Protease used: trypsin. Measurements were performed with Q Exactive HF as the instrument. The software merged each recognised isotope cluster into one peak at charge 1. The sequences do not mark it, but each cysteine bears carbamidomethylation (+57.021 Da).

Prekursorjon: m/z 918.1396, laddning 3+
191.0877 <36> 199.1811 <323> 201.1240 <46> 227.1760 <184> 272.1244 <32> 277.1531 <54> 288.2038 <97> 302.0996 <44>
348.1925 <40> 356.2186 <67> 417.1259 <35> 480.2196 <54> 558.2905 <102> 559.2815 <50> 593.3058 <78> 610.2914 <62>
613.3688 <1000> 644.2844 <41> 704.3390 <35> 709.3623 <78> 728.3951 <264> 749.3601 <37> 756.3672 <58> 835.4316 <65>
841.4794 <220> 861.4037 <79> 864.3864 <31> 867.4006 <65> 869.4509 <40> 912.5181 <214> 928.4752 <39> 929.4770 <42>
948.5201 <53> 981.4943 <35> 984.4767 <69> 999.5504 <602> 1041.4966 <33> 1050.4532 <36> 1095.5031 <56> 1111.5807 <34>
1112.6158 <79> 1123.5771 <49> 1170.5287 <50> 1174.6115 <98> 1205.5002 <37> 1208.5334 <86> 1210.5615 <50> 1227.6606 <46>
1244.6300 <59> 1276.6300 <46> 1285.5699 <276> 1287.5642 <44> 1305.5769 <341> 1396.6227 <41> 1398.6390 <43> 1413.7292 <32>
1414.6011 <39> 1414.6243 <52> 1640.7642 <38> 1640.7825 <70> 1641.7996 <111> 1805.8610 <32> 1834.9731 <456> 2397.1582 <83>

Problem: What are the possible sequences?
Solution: LIEPTSGHIYLDGEDISAIDPVELR
Match confidence: very strong

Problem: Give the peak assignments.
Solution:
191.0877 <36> [none] 199.1811 <323> [a2] 201.1240 <46> [int IS] 227.1760 <184> [b2] 272.1244 <32> [none] 277.1531 <54> [int IY] 288.2038 <97> [y2] 302.0996 <44> [int DGE]
348.1925 <40> [none] 356.2186 <67> [b3] 417.1259 <35> [int DGED] 480.2196 <54> [int PTSGH] 558.2905 <102> [none] 559.2815 <50> [none] 593.3058 <78> [int PTSGHI] 610.2914 <62> [none]
613.3688 <1000> [y5] 644.2844 <41> [none] 704.3390 <35> [none] 709.3623 <78> [none] 728.3951 <264> [y6] 749.3601 <37> [none] 756.3672 <58> [y14-NH3^2] 835.4316 <65> [b8]
841.4794 <220> [y7] 861.4037 <79> [none] 864.3864 <31> [none] 867.4006 <65> [none] 869.4509 <40> [none] 912.5181 <214> [y8] 928.4752 <39> [none] 929.4770 <42> [none]
948.5201 <53> [b9] 981.4943 <35> [none] 984.4767 <69> [none] 999.5504 <602> [y9] 1041.4966 <33> [none] 1050.4532 <36> [none] 1095.5031 <56> [none] 1111.5807 <34> [b10]
1112.6158 <79> [none] 1123.5771 <49> [none] 1170.5287 <50> [none] 1174.6115 <98> [none] 1205.5002 <37> [none] 1208.5334 <86> [none] 1210.5615 <50> [none] 1227.6606 <46> [y11]
1244.6300 <59> [none] 1276.6300 <46> [none] 1285.5699 <276> [none] 1287.5642 <44> [none] 1305.5769 <341> [none] 1396.6227 <41> [none] 1398.6390 <43> [none] 1413.7292 <32> [y13]
1414.6011 <39> [none] 1414.6243 <52> [none] 1640.7642 <38> [none] 1640.7825 <70> [b15] 1641.7996 <111> [b15+i] 1805.8610 <32> [none] 1834.9731 <456> [none] 2397.1582 <83> [none]

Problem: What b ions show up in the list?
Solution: b2, b3, b8, b9, b10 and b15.